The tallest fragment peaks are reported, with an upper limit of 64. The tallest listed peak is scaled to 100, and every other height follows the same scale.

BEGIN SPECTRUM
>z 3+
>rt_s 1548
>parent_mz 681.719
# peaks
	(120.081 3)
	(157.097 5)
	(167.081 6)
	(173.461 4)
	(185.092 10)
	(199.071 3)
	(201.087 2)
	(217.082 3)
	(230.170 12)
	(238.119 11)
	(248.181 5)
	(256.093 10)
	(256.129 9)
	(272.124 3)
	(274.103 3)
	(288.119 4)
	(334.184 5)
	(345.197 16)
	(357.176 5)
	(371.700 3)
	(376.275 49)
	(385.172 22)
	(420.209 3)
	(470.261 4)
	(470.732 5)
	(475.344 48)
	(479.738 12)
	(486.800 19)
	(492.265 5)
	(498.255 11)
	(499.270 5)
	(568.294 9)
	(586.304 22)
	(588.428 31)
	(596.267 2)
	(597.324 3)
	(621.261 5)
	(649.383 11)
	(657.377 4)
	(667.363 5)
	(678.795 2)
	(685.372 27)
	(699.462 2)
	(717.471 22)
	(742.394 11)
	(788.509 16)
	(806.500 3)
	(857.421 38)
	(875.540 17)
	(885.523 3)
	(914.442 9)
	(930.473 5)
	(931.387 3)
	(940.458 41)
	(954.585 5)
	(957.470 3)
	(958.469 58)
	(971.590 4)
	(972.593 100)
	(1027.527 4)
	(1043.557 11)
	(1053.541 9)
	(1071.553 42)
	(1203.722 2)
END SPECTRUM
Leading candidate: [TMT6plex]-DPGSVGDTIPSAELVK[TMT6plex]
Estimated confidence: 99%
Mods: a TMT 6/10/11-plex tag on the N-terminus and a TMT 6/10/11-plex tag on K16 | Formula: C84[13C]8H153N19[15N]2O30 | Calculated monoisotopic mass: 2042.1301 Da | Explained intensity: 87% | Bond coverage: 14 of 15 | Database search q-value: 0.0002 | From protein: Proteasome activator complex subunit 4 (PSME4, Q14997) | Location: 1743-1758 | Protein's organism: Homo sapiens
Fragment annotation:
- 972.593: y7
- 958.469: b8
- 376.275: y1
- 475.344: y2
- 1071.553: b9
- 940.458: b8-H2O
- 857.421: b7
- 588.428: y3
- 685.372: b5
- 385.172: int. PSAE
- 586.304: b4
- 717.471: y4
- 486.800: y7 2+
- 875.540: y6
- 345.197: b1
- 788.509: y5
- 230.170: tag ion
- 742.394: b6
- 238.119: int. PSA-H2O
- 1043.557: a9
- 498.255: int. PSAEL
- 256.093: int. GDT-H2O
- 185.092: int. PS
- 1053.541: b9-H2O
- 568.294: b4-H2O
- 256.129: int. PSA
- 167.081: int. PS-H2O
- 157.097: int. VG
- 930.473: a8
- 954.585: y7-H2O
- 499.270: b3
- 667.363: b5-H2O
- 657.377: a5
- 288.119: int. SAE
- 274.103: int. GDT
- 597.324: int. PSAELV
- 272.124: int. VGD
- 199.071: int. DT-H2O
- 217.082: int. DT
- 201.087: int. AE
- 699.462: y4-H2O

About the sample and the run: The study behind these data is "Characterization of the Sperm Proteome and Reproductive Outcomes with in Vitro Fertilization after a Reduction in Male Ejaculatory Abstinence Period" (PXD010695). The sample was obtained from Homo sapiens. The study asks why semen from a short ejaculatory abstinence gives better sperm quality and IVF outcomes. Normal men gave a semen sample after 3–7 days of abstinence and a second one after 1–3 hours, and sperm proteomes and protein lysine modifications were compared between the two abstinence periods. Sample conditions: material: sperm from semen; clinical group: normal. Proteolysis was carried out with trypsin. The instrument was Orbitrap Fusion, and the fragmentation method was HCD.